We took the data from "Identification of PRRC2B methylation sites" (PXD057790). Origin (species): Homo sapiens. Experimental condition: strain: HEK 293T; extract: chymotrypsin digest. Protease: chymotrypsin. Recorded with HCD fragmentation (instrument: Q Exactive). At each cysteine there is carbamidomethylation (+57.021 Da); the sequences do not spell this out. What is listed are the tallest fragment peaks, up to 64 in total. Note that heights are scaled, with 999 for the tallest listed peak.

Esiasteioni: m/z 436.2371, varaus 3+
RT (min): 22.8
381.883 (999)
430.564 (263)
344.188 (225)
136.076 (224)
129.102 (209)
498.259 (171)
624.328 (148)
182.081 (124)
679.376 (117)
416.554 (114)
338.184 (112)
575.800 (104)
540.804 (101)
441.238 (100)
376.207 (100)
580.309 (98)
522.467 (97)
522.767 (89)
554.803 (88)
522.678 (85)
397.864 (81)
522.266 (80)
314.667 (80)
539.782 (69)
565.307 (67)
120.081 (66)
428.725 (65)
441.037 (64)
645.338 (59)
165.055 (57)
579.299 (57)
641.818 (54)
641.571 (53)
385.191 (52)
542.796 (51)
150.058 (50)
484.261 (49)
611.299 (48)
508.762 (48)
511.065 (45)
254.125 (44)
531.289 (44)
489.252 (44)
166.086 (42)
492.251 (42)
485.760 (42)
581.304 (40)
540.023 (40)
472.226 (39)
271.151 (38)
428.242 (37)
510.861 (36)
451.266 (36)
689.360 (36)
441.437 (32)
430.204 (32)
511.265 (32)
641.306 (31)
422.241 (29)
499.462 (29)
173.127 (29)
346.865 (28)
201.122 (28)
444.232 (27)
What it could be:
* RNNSRVERLY | high
Mods: none
Molecular formula: C54H91N21O17
Precursor error: -0.5 ppm
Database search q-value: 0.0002
From protein: Eukaryotic translation initiation factor 3 subunit A (EIF3A, Q14152)
Residues: 165-174
Protein's organism: Homo sapiens
Observed mass: 1305.689 Da
Matched peaks: 182.081 (y1), 451.266 (y3), 580.309 (y4), 679.376 (y5), 575.800 (y9^2), 271.151 (b2), 385.191 (b3), 472.226 (b4), 314.667 (b5^2), 428.725 (b7^2), 254.125 (b2-17), 611.299 (b5-17), 498.259 (b8-17^2), 554.803 (b9-17^2), 444.232 (a4), 430.564 (precursor-17^3), 136.076 (immonium Y)